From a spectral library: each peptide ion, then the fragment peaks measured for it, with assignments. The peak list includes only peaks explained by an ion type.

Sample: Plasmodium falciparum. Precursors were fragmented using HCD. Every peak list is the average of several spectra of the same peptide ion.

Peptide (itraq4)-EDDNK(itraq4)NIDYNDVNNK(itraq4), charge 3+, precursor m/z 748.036
291.217 (100%) y1
136.077 (61%) immonium Y
616.809 (57%) b8(2+)
145.110 (53%) intact tag
502.752 (45%) b6(2+)
405.261 (31%) y2
504.211 (28%) b3
519.306 (27%) y3
618.375 (20%) y4
389.183 (15%) b2
229.095 (13%) int(NN)
274.154 (12%) b1
812.877 (11%) b11(2+)
230.079 (11%) int(DN)
559.296 (11%) b7(2+)
502.281 (10%) y3-NH3
246.159 (10%) a1
388.234 (10%) y2-NH3
445.731 (10%) b5(2+)
608.299 (8%) b8-NH3(2+)
847.448 (8%) y6
1010.514 (8%) y7
387.251 (8%) y2-H2O
733.405 (7%) y5
P(correct): 99%

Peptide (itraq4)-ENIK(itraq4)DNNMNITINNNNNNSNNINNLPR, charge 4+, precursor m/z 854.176
681.341 (100%) b9(2+)
272.172 (90%) y2
779.401 (53%) b11-H2O(2+)
613.341 (49%) y5
737.882 (41%) b10(2+)
558.798 (38%) b7(2+)
788.407 (30%) b11(2+)
624.318 (25%) b8(2+)
385.256 (22%) y3
229.093 (21%) int(NN)
1041.545 (21%) y9
840.469 (19%) y7
726.426 (18%) y6
954.510 (18%) y8
499.299 (17%) y4
175.118 (15%) y1
444.756 (12%) b5(2+)
1155.587 (11%) y10
255.145 (11%) y2-NH3
672.827 (10%) b9-NH3(2+)
835.944 (10%) b12-H2O(2+)
184.072 (9%) int(NS-H2O)
901.971 (8%) b13(2+)
228.134 (8%) int(NI)
888.505 (8%) b5
1007.498 (6%) b15-NH3(2+)
501.277 (6%) b3
342.175 (6%) int(INN)
596.312 (6%) y5-NH3
673.321 (6%) b9-NH3(2+) iso1
202.081 (5%) int(NS)
274.150 (5%) b1
200.138 (5%) int(NI-CO)
388.192 (5%) b2
672.328 (5%) b9-H2O(2+)
P(correct): 99%